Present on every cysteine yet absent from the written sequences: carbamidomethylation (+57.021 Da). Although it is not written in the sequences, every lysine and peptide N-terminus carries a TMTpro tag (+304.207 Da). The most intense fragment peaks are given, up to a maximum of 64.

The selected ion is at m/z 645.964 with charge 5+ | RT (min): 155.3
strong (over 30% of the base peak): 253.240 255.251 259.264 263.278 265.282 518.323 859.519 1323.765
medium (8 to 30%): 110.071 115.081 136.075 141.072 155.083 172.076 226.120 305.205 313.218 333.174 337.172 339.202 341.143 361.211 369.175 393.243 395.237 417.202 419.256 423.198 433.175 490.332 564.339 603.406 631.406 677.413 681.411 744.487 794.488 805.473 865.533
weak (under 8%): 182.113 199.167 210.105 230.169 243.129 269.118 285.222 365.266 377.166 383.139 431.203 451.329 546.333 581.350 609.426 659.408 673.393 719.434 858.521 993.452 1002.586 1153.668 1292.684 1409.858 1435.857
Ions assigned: 110.071: Imm-H | 339.202: internal PQL | 341.143: internal DPQ | 419.256: b1 | 490.332: a2 | 518.323: b2 | 603.406: a3 | 631.406: b3 | 681.411: y3 | 744.487: b4 | 794.488: y4 | 859.519: b5 | 865.533: y5 | 1002.586: y6
Suggested sequence: NVLLDPQLVPGGGASEMAVAHALTEK, probability 0.90
Cleavages seen: 9 of 25
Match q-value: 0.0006
Organism: Cricetulus griseus
Observed mass: 3224.784 Da
Residues whose order the peaks leave open: P6-A20, T24-K26

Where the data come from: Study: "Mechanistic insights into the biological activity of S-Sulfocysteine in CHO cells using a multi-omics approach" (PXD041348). The sample was prepared from Cricetulus griseus. Experimental condition: run type: fraction series; strain: CHO-K1 GS; material: cells; extract: tryptic peptides, high pH reversed-phase fraction; fraction: fraction 3. The peptides come from proteins digested with trypsin. These spectra were measured on timsTOF Pro.